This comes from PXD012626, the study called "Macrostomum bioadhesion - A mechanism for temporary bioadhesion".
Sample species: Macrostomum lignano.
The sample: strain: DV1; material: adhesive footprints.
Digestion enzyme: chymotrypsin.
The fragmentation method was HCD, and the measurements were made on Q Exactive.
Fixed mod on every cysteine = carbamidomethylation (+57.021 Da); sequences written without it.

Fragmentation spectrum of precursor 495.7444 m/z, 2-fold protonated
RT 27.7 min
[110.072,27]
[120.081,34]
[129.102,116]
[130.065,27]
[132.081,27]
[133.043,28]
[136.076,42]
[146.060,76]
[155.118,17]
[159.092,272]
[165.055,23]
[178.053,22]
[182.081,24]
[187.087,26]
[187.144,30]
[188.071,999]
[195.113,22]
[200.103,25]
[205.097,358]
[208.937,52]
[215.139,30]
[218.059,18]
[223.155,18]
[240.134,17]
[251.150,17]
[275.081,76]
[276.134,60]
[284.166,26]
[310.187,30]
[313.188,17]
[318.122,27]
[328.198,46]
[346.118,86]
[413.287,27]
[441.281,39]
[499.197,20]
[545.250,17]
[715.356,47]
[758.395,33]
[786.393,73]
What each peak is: 205.097 is y(1) +W; 276.134 is y(2) +A; 328.198 is b(3) +KAQ; 441.281 is b(4) +I; 715.356 is b(7) +CGG; 786.393 is b(8) +A; 187.087 is y(1)-18; 310.187 is b(3)-18; 413.287 is a(4); 758.395 is a(8); 275.081 is internal CGG; 313.188 is internal AQI; 346.118 is internal CGGA; 133.043 is imm C(cam); 159.092 is imm W
Ranking:
1) KAQICGGAW (0.99)
Molecular formula: C43H67N13O12S
Explained intensity: 41%
Termini: one end was not made by the enzyme
Order taken from the database: K1-Q3, C5-G7